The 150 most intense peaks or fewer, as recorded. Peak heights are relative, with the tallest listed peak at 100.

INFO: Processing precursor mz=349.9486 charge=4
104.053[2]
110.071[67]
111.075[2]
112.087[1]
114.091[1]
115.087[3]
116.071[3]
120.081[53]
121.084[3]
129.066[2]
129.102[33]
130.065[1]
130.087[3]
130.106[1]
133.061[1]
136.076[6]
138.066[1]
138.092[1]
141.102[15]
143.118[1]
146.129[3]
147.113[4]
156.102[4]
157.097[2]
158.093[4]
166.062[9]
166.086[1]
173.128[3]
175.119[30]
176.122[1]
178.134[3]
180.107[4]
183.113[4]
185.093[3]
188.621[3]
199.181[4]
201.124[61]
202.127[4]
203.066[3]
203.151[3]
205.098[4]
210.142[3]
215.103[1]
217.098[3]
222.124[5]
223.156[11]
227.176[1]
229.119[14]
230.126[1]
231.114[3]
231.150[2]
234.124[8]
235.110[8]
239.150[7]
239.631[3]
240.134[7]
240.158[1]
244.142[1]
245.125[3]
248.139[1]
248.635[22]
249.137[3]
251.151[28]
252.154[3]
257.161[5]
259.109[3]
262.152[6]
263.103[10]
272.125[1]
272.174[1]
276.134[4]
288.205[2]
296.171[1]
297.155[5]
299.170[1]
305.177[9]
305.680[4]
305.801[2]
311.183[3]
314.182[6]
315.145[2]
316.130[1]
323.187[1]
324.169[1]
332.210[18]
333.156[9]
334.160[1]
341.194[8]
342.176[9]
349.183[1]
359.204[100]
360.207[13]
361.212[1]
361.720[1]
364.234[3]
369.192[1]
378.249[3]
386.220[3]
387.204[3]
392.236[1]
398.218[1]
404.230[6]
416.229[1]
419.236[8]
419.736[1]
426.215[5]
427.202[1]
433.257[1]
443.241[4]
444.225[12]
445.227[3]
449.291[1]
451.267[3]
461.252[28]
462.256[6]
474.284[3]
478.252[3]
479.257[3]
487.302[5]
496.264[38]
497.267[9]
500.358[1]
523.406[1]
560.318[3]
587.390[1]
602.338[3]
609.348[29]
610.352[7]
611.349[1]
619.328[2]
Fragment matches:
mz,ion
175.12,y1
262.15,y2
359.20,y3
180.11,y3++
496.26,y4
248.64,y4++
609.35,y5
305.18,y5++
361.72,y6++
419.24,y7++
257.16,b2
404.23,b3
461.25,b4
560.32,b5
451.27,b8++
158.09,y1-NH3
244.14,y2-H2O
245.13,y2-NH3
341.19,y3-H2O
342.18,y3-NH3
478.25,y4-H2O
239.63,y4-H2O++
296.17,y5-H2O++
239.15,b2-H2O
240.13,b2-NH3
120.08,b2-H2O++
386.22,b3-H2O
387.20,b3-NH3
443.24,b4-H2O
444.23,b4-NH3
222.12,b4-H2O++
433.26,a4
129.10,int GV-CO
157.10,int GV
185.09,int PS
199.18,int IL-CO
201.12,int DI-CO
205.10,int FG
215.10,int VD
223.16,int LH-CO
227.18,int IL
229.12,int DI
248.14,int QF-CO
251.15,int LH
272.13,int GVD
276.13,int QF
333.16,int QFG
364.23,int ILH
110.07,imm. H
112.09,imm. R-NH3
111.08,imm. H isotope
130.11,int GV-CO isotope
176.12,y1 isotope
202.13,int DI-CO isotope
249.14,y4++ isotope
252.15,int LH isotope
305.68,y5++ isotope
334.16,int QFG isotope
360.21,y3 isotope
361.21,y3 2nd isotope
419.74,y7++ isotope
445.23,b4-NH3 isotope
462.26,b4 isotope
497.27,y4 isotope
610.35,y5 isotope
Plausible peptides:
#1 KQFGVDILHPSR (0.99)
Mods: none
Formula: C63H101N19O17
Theoretical neutral mass: 1395.7623 Da
Matched intensity: 78%
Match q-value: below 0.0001
Order not fixed by the main ion series: K1-Q2

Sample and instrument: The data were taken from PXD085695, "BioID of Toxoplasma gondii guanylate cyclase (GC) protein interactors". Species of origin: Toxoplasma gondii RH. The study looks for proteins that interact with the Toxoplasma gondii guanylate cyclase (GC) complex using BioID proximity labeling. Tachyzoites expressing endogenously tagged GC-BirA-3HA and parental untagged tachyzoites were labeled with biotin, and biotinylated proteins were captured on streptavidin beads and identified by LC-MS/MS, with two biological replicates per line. Experimental condition: strain: RH; material: tachyzoites (purified from human foreskin fibroblasts); treatment: biotin 160 µM; time: 18 h; medium: D10 medium on human foreskin fibroblasts; extract: streptavidin pull-down of biotinylated proteins, on-bead trypsin digest. Proteolysis: trypsin. The instrument was Q Exactive.